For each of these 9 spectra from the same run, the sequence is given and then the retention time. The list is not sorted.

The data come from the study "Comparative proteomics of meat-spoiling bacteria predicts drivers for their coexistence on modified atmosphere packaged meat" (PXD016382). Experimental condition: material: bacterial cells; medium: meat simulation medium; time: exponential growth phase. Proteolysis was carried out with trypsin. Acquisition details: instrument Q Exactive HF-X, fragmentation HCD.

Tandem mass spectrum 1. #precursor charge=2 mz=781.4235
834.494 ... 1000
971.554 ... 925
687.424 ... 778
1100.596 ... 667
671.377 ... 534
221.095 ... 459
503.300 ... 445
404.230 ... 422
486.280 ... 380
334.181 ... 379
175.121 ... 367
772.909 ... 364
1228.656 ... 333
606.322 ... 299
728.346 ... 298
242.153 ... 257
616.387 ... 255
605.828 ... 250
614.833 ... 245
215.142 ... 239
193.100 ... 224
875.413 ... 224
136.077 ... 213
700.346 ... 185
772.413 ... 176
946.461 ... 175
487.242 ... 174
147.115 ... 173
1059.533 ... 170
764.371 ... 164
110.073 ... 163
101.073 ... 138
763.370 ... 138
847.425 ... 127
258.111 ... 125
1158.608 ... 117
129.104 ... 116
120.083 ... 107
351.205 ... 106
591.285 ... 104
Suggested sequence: GYLQEHFAIVGTAR [very high]
Annotated peaks:
101.07	imm Q
110.07	imm H
120.08	imm F
136.08	imm Y
175.12	y1
193.10	a2
221.10	b2
242.15	internal-LQ
258.11	internal-QE
334.18	b3
404.23	y4
486.28	y9 2+
503.30	y5
591.29	b5
605.83	y11-H2O 2+
606.32	y11-NH3 2+
614.83	y11 2+
616.39	y6
671.38	y12 2+
687.42	y7
700.35	a6
728.35	b6
772.41	precursor-H2O 2+
772.91	precursor-NH3 2+
834.49	y8
847.43	a7
875.41	b7
946.46	b8
971.55	y9
1059.53	b9
1100.60	y10
1158.61	b10
1228.66	y11
RT: 46.8 min

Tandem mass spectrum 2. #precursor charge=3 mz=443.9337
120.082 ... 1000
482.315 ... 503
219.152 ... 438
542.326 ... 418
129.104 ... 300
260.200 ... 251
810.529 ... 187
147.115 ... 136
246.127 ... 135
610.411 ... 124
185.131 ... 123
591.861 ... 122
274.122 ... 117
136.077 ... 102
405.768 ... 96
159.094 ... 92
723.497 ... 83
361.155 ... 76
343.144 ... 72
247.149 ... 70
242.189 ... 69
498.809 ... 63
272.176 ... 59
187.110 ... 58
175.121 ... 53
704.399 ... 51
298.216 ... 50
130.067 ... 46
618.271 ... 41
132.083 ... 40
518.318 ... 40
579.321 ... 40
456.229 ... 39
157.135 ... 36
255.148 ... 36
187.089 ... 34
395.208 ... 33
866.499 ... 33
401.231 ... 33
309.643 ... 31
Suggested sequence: FVSWSLKPLPR [very high]
Annotated peaks:
120.08	imm F
159.09	imm W
175.12	y1
187.11	internal-VS
219.15	a2
242.19	internal-LK
246.13	internal-SW-CO
247.15	b2
255.15	y2-NH3
272.18	y2
274.12	internal-SW
343.14	internal-SWS-H2O
361.16	internal-SWS
405.77	y7 2+
482.32	y4
498.81	y8 2+
542.33	y9 2+
591.86	y10 2+
610.41	y5
723.50	y6
810.53	y7
RT: 49.8 min

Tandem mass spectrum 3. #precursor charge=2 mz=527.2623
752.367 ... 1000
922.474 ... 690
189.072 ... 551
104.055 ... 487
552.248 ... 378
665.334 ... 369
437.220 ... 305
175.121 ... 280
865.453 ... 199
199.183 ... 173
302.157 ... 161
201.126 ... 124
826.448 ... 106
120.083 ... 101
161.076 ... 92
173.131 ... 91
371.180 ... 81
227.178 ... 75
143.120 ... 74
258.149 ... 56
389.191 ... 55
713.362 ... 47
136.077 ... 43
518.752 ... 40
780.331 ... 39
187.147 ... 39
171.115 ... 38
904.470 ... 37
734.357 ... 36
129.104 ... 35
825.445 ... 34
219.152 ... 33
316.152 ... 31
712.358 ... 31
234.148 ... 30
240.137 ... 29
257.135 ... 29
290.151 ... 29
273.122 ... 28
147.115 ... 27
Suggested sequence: MGLSLDFDR [very high]
Annotated peaks:
104.06	imm M
120.08	imm F
143.12	internal-GL-CO
161.08	a2
171.12	internal-GL
173.13	internal-LS-CO
175.12	y1
189.07	b2
201.13	internal-LS
240.14	internal-GLS-H2O
258.15	internal-GLS
273.12	y2-NH3
290.15	y2
302.16	b3
316.15	internal-SLD
371.18	b4-H2O
389.19	b4
437.22	y3
518.75	precursor-NH3 2+
552.25	y4
665.33	y5
734.36	y6-H2O
752.37	y6
865.45	y7
904.47	y8-H2O
922.47	y8
RT: 53.1 min

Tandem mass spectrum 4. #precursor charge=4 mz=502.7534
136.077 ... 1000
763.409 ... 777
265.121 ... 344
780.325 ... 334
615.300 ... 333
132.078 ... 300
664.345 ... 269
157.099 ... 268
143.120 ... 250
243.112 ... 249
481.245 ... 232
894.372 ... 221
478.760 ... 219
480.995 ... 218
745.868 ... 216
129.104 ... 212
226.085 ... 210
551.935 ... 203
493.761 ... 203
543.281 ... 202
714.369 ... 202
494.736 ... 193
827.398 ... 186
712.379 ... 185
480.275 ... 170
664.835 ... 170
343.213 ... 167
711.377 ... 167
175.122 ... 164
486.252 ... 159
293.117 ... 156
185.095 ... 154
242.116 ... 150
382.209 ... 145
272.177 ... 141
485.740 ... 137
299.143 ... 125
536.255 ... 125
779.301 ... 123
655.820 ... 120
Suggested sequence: SPGIYYNQENDKNGRPR [very high]
Annotated peaks:
136.08	imm Y
157.10	a2
175.12	y1
185.10	b2
242.12	b3
272.18	y2
478.76	y8 2+
481.00	y16 4+
481.25	y16 4+ isotope
543.28	y9 2+
551.94	y13 3+
655.82	y11-NH3 2+
745.87	y12 2+
827.40	y13 2+
RT: 28.2 min

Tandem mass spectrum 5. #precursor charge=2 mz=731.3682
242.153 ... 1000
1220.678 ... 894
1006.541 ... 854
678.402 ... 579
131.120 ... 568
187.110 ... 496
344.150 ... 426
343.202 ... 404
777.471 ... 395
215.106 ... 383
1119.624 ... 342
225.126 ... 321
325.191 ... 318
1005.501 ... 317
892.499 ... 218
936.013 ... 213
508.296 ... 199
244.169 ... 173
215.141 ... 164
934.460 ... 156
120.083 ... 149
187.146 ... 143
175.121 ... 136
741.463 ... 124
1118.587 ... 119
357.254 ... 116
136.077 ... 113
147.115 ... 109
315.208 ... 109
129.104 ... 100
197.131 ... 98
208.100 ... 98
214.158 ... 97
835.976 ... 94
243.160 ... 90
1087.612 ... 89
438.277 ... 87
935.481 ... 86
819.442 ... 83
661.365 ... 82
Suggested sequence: DVEIADEFVEAPK [very high]
Annotated peaks:
120.08	imm F
129.10	y1-H2O
147.12	y1
187.11	a2
215.11	b2
244.17	y2
315.21	y3
344.15	b3
819.44	y7
934.46	y8
1005.50	y9
1118.59	y10
Another precursor seems to contribute: LQTINDVGLGYIR/2 at m/z 731.42, with y1 175.12, b2 242.15, b3 343.20, y4 508.30, y6 678.40, y7 777.47, y8 892.50, y9 1006.54, y10 1119.62, y11 1220.68
RT: 52.5 min

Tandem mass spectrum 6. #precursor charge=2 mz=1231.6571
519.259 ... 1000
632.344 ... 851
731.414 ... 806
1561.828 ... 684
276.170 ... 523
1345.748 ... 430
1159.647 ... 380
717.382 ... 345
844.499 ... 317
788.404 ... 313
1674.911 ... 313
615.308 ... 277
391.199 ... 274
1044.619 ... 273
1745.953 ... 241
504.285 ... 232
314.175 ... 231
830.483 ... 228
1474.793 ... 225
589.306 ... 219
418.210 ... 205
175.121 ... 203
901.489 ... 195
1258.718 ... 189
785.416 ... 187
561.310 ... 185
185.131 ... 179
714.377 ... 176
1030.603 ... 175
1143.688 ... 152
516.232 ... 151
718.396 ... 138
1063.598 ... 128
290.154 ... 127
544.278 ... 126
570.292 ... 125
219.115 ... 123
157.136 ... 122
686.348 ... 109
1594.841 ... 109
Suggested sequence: FAAEGLQALSESVDSLIVITNER [very high]
Annotated peaks:
157.14	internal-AL-CO
175.12	y1
185.13	internal-AL
219.12	b2
290.15	b3
418.21	y3
519.26	y4
561.31	a6
589.31	b6
632.34	y5
731.41	y6
788.40	b8
844.50	y7
901.49	b9
1044.62	y9
1159.65	y10
1258.72	y11
1345.75	y12
1474.79	y13
1561.83	y14
1674.91	y15
1745.95	y16
RT: 69.3 min

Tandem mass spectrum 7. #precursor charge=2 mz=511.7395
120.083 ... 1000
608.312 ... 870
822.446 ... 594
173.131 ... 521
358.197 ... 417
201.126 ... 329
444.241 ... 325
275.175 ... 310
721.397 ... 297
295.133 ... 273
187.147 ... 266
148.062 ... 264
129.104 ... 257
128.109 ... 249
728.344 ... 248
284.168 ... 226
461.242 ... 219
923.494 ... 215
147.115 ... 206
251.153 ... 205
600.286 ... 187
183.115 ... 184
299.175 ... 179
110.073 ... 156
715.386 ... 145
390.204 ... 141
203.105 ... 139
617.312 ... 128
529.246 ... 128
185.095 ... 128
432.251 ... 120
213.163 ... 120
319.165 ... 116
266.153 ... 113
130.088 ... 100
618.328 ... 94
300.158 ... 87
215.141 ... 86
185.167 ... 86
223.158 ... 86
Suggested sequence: HLYDAQFE [very high]
Annotated peaks:
110.07	imm H
120.08	imm F
148.06	y1
223.16	a2
251.15	b2
295.13	y2
529.25	b4
600.29	b5
728.34	b6
RT: 41.1 min

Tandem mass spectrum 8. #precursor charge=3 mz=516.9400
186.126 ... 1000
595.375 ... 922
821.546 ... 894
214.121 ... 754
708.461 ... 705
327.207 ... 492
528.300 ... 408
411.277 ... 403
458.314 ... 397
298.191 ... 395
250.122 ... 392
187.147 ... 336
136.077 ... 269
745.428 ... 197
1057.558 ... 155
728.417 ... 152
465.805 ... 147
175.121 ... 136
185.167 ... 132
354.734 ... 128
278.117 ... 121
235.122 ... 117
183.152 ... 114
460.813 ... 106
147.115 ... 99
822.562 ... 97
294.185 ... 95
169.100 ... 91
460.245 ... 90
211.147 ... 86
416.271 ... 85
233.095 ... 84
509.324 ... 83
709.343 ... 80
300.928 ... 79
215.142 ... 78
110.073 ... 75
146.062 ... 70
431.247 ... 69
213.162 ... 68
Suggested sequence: NYTISGNASLPHFK [very high]
Annotated peaks:
110.07	imm H
136.08	imm Y
147.12	y1
250.12	a2
278.12	b2
294.19	y2
431.25	y3
528.30	y4
728.42	y6
1057.56	y10
RT: 44.3 min

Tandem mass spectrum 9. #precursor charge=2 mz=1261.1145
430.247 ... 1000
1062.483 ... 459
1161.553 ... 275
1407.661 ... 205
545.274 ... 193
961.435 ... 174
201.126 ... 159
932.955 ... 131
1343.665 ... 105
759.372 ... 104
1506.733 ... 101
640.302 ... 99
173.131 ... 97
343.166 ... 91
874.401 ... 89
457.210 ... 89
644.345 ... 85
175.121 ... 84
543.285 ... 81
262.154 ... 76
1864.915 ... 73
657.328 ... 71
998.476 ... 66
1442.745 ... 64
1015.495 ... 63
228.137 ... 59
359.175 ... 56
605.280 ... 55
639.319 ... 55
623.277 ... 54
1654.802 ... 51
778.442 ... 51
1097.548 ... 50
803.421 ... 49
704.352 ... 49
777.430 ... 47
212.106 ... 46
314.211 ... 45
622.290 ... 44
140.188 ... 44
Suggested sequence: TVLNDNPNFVM[Oxidation]VVTSDDVDPASR [very high]
Annotated peaks:
173.13	a2
175.12	y1
201.13	b2
212.11	internal-NP
228.14	internal-LN
262.15	y2
314.21	b3
343.17	internal-LND
359.18	internal-PNF
430.25	y4
457.21	internal-LNDN
543.29	b5
545.27	y5
605.28	internal-PNFVM[Oxidation]
639.32	b6-H2O
640.30	b6-NH3
644.35	y6
657.33	b6
704.35	internal-PNFVM[Oxidation]V
759.37	y7
874.40	y8
932.96	y17 2+
961.44	y9
998.48	b9-NH3
1015.50	b9
1062.48	y10
1097.55	b10-NH3
1161.55	y11
1343.67	y13-CH4SO
1407.66	y13
1506.73	y14
1864.92	y17
RT: 54.5 min